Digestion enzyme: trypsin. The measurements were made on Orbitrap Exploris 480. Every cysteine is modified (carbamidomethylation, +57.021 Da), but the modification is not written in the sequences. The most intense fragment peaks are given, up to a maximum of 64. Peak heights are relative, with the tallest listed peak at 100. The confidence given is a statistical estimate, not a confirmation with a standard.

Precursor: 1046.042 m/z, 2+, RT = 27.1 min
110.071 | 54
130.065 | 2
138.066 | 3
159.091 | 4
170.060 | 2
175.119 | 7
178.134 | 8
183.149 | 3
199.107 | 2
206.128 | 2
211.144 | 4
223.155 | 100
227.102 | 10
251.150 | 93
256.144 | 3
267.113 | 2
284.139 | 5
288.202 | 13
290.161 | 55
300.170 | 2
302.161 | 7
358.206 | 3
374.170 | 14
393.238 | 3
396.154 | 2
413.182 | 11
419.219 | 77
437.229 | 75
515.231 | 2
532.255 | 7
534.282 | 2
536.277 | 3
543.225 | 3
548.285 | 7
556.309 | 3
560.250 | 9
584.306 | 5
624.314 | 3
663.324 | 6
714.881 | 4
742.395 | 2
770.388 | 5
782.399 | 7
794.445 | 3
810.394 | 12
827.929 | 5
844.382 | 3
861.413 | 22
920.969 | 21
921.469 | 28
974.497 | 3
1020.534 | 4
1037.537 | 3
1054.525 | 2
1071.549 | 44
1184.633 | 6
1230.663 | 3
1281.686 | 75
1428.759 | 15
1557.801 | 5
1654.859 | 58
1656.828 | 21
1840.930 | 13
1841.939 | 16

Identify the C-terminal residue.
Arginine (R)

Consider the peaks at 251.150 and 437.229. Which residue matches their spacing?
gap=186.079; residue=tryptophan (W); residue mass=186.079

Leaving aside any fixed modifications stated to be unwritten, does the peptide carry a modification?
None.

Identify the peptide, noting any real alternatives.
HIWPEFPLPLPSEMEIR (prob. 0.99)

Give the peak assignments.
{"110.071": "imm. H", "159.091": "imm. W", "175.119": "y1+", "183.149": "internal PL-CO", "199.107": "internal PE-CO", "211.144": "internal PL", "223.155": "a2+", "227.102": "internal PE", "251.150": "b2+", "256.144": "internal WP-CO", "284.139": "internal WP", "288.202": "y2+", "300.170": "internal IW", "374.170": "internal PEF", "413.182": "internal WPE", "419.219": "b3-H2O+", "437.229": "b3+", "534.282": "b4+", "536.277": "y9++", "548.285": "y4+", "560.250": "internal WPEF", "584.306": "y10-NH3++", "663.324": "b5+", "714.881": "y12++", "782.399": "a6+", "810.394": "b6+", "827.929": "y14++", "844.382": "y7-NH3+", "861.413": "y7+", "920.969": "y15++", "921.469": "y15++ isotope", "974.497": "y8+", "1020.534": "b8+", "1054.525": "y9-NH3+", "1071.549": "y9+", "1184.633": "y10+", "1230.663": "b10+", "1281.686": "y11+", "1428.759": "y12+", "1557.801": "y13+", "1654.859": "y14+", "1656.828": "b14-H2O+", "1840.930": "y15+", "1841.939": "y15+ isotope"}